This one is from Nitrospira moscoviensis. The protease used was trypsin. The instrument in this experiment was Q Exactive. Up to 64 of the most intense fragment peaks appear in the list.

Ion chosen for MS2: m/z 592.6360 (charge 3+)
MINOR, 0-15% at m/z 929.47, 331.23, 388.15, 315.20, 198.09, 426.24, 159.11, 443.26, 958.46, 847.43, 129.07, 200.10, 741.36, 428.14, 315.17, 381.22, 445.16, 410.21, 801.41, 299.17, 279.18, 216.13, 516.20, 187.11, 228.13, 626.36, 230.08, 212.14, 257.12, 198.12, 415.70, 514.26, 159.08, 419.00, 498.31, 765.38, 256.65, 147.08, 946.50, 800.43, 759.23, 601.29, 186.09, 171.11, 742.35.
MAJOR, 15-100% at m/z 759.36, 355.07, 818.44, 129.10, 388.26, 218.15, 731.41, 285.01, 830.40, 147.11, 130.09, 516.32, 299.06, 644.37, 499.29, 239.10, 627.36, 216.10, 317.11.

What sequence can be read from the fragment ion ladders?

Precursor: m/z 592.6360; charge: 3+; neutral mass: 1774.886 Da.

From the C-terminus, the y series, with water plus one proton (19.018) as its origin:
y1 147.11: +128.09 = K
y2 218.15: +71.04 = A
y3 331.23: +113.08 = L/I
y4 388.26: +57.03 = G
y5 516.32: +128.06 = Q
y6 644.37: +128.05 = Q
y7 731.41: +87.04 = S
y8 818.44: +87.03 = S
y9 946.50: +128.06 = Q
The gap from the last y ion to the whole peptide (MH+) is 829.39, which corresponds to residues not identified by this step

Beginning at a proton (1.007), read the b ions from the N-terminus:
b2 216.13: +215.12 = a gap consistent with K + S
b3 315.20: +99.07 = V
b4 443.26: +128.06 = Q
b ion 759.36: +316.10 = residues not identified by this step
b ion 830.40: +71.04 = A
b ion 958.46: +128.06 = Q

Together the steps give (215.12 Da)VQ(316.10 Da)AQSSQQGLAK, with each open stretch written as its mass. I and L are not distinguished.

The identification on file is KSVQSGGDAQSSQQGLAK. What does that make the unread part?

KS accounts for the 215.12 gap (calc. 215.127).
SGGD accounts for the 316.10 gap (calc. 316.102).
Whole peptide: calculated 1774.881 Da, measured 1774.886.

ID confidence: 0.99
Assignments: 147.11: y1, 218.15: y2, 331.23: y3, 388.26: y4, 516.32: y5, 644.37: y6, 731.41: y7, 818.44: y8, 946.50: y9, 216.13: b2, 315.20: b3, 443.26: b4, 759.36: b8, 830.40: b9, 415.70: b9 2+, 958.46: b10, 129.10: y1-H2O, 130.09: y1-NH3, 499.29: y5-NH3, 627.36: y6-NH3, 800.43: y8-H2O, 801.41: y8-NH3, 929.47: y9-NH3, 198.12: b2-H2O, 426.24: b4-NH3, 256.65: b5-H2O 2+, 741.36: b8-H2O, 742.35: b8-NH3, 159.11: int(SV-CO), 171.11: int(GL), 186.09: int(QG), 187.11: int(SV), 198.09: int(QS-H2O), 200.10: int(AQ), 216.10: int(QS), 228.13: int(VQ), 230.08: int(GGD), 257.12: int(QQ), 299.17: int(QGL), 315.17: int(SVQ), 317.11: int(SGGD)